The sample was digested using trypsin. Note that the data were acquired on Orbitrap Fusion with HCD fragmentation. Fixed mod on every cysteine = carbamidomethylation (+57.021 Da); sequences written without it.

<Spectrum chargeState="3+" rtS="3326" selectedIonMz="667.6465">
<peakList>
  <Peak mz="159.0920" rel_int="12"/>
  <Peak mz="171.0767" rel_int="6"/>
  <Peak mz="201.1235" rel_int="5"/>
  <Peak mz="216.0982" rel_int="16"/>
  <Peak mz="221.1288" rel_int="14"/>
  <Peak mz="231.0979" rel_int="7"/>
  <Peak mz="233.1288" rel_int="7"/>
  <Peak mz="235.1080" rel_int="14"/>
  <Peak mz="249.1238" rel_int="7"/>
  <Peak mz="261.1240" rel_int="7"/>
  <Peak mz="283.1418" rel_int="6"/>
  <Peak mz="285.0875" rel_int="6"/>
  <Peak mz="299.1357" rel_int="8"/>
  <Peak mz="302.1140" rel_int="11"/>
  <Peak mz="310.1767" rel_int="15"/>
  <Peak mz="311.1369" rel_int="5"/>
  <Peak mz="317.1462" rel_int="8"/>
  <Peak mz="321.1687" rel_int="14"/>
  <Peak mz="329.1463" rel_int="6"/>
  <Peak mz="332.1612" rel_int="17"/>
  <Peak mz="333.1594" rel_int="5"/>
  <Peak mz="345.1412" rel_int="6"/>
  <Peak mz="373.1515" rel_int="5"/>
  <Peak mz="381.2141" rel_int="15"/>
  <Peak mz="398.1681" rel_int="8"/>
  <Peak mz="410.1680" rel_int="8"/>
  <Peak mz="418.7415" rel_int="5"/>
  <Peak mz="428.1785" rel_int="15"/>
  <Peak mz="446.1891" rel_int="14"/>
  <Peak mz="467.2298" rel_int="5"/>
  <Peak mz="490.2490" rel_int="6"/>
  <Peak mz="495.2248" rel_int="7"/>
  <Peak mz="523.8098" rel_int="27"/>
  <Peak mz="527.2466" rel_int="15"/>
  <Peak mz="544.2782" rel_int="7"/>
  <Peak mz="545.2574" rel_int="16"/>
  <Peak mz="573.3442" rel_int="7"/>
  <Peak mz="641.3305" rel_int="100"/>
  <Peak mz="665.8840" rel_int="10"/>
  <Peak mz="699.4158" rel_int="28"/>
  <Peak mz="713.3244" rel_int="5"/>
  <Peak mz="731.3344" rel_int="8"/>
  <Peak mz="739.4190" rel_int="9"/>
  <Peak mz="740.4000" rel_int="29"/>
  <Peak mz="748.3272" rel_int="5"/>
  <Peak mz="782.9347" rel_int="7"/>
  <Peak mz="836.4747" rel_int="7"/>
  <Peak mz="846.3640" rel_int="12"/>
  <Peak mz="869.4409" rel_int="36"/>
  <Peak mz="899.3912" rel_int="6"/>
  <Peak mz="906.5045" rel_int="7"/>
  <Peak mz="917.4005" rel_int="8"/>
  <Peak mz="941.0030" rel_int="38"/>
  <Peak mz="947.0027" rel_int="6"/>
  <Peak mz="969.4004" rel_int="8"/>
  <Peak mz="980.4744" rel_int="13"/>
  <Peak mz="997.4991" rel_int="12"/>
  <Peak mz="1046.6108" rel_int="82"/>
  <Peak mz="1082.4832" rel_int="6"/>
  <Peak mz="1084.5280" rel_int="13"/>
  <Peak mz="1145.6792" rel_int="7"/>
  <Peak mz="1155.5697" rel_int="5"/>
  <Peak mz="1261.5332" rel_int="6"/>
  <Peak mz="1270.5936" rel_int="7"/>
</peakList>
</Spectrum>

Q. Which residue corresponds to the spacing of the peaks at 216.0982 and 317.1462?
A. gap=101.0480; residue=threonine (T); residue mass=101.0477

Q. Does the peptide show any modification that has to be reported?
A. No, none to report.

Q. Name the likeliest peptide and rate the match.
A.
#1 SGATEVWDASQEVPYAYK (firm)

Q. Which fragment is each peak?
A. 641.3305 y(5), 869.4409 y(7), 740.4000 y(6), 332.1612 int. PYA, 216.0982 b(3), 545.2574 b(6), 428.1785 b(5)-H2O, 527.2466 b(6)-H2O, 310.1767 y(2), 381.2141 y(3), 321.1687 y(5)++, 446.1891 b(5), 235.1080 int. YA, 1084.5280 y(9), 980.4744 y(8)-NH3, 846.3640 b(8), 997.4991 y(8), 159.0920 imm. W, 302.1140 int. WD, 917.4005 b(9), 299.1357 b(4)-H2O, 731.3344 b(7), 317.1462 b(4), 544.2782 y(4), 231.0979 int. TE, 495.2248 int. PYAY, 233.1288 int. PY-CO, 1270.5936 y(11), 261.1240 int. PY, 1261.5332 b(12), 490.2490 y(8)-H2O++, 345.1412 int. SQE, 899.3912 b(9)-H2O, 1155.5697 y(10), 713.3244 b(7)-H2O, 373.1515 int. WDA